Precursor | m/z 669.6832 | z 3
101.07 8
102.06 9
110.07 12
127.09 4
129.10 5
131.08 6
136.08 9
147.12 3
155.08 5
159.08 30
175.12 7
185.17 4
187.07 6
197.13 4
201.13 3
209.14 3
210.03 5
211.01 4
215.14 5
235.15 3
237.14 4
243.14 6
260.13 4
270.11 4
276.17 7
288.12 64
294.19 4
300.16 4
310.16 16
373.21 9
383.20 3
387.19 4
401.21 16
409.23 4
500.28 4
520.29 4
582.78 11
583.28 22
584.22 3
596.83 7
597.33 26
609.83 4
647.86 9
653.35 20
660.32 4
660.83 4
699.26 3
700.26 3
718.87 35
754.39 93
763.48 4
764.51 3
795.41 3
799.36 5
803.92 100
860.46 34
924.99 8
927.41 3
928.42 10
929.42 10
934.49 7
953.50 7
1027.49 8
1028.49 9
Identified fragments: 175.12 -> y1, 276.17 -> y2, 934.49 -> y8, 609.83 -> y10²⁺, 653.35 -> y11²⁺, 718.87 -> y12²⁺, 754.39 -> y13²⁺, 803.92 -> y14²⁺, 860.46 -> y15²⁺, 924.99 -> y16²⁺, 953.50 -> y17²⁺, 159.08 -> b2, 288.12 -> b3, 401.21 -> b4, 500.28 -> b5, 795.41 -> y14-NH3²⁺, 270.11 -> b3-H2O, 383.20 -> b4-H2O, 131.08 -> a2, 260.13 -> a3, 373.21 -> a4, 187.07 -> int GE, 215.14 -> int EI-CO, 243.14 -> int EI, 300.16 -> int GEI, 101.07 -> immonium Q, 102.06 -> immonium E
Top hit: TGEIVAMSQRPTFNAQTR
How sure: very strong, 99%
PTMs: none
Theoretical neutral mass: 2006.0004 Da
Matched intensity: 67%
Bonds covered: 11 of 17
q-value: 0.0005
From protein: Penicillin-binding protein (BTBSAS_30099, A0A1D2KPS3)
Position in protein: 277-294
Taxon: Brochothrix thermosphacta
Observed mass: 2006.028 Da
Residues whose order the peaks leave open: Q9-R10, P11-Q16

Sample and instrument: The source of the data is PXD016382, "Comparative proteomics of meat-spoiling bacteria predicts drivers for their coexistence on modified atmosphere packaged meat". Proteins were proteolysed with trypsin. Instrument = Q Exactive HF-X; fragmentation = HCD.